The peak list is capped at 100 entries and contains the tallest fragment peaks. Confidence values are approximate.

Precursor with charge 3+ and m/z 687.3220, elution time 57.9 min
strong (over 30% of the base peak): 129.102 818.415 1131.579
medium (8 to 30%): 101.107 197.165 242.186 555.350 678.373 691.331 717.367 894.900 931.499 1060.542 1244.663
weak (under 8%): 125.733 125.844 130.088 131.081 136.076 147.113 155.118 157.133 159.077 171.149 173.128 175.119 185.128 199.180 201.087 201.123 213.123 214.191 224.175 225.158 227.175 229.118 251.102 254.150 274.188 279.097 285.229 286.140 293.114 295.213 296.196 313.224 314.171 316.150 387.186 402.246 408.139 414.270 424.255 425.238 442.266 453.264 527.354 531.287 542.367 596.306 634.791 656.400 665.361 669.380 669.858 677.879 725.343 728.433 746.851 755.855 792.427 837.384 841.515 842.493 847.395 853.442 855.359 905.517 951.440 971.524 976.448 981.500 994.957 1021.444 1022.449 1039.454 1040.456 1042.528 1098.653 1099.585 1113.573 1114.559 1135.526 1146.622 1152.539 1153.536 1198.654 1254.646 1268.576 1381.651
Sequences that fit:
* ASLDYELGDDQKEGTGSFK - 0.90
Modifications: none
Formula: C88H134N22O35
Theoretical neutral mass: 2058.9382 Da
Mass error: +2.9 ppm
Matched intensity: 30%
Backbone bonds with an ion: 12 of 18
Protein: DUF4434 domain-containing protein (DWX27_06690, A0AAQ0RSR7)
Protein positions: 71-89
Organism: Bacteroides intestinalis
Order not fixed by the main ion series: G8-D10, G14-F18
Fragment annotation: 147.11 y1 +K; 596.31 y6; 725.34 y7 +E; 853.44 y8 +K; 981.50 y9 +Q; 1268.58 y12 +GDD; 634.79 y12(2+); 1381.65 y13 +L; 691.33 y13(2+); 755.86 y14(2+) +E; 837.38 y15(2+) +Y; 894.90 y16(2+) +D; 951.44 y17(2+) +L; 994.96 y18(2+) +S; 159.08 b2 +AS; 387.19 b4 +LD; 129.10 y1-H2O; 130.09 y1-NH3; 746.85 y14-H2O(2+); 254.15 b3-H2O; 131.08 a2; 101.11 imm K; 136.08 imm Y
Probable second peptide in the scan: VVEHEC(+57.02)TPSILGM(+15.99)VDKVK, charge 3, m/z 686.35; its peaks: 792.43 y7; 905.52 y8; 1039.45 b9; 1152.54 b10

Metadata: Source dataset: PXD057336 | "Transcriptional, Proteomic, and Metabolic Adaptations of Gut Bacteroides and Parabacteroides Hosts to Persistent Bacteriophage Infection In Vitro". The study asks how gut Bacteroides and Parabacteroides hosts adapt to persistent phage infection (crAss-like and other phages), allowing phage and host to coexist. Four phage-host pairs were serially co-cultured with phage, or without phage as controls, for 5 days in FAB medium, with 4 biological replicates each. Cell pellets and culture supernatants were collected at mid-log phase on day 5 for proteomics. Pellets and lyophilized supernatants were lysed in SDS/TEAB, reduced with DTT, alkylated with IAA and trypsin-digested on S-Trap columns. 1D nanoLC-MS/MS ran on a 75 cm C18 column with a 140 min gradient on an Orbitrap Exploris 480, top-15 DDA. Enzyme: trypsin. The mass spectrometer used was Orbitrap Exploris 480, with HCD as the fragmentation method.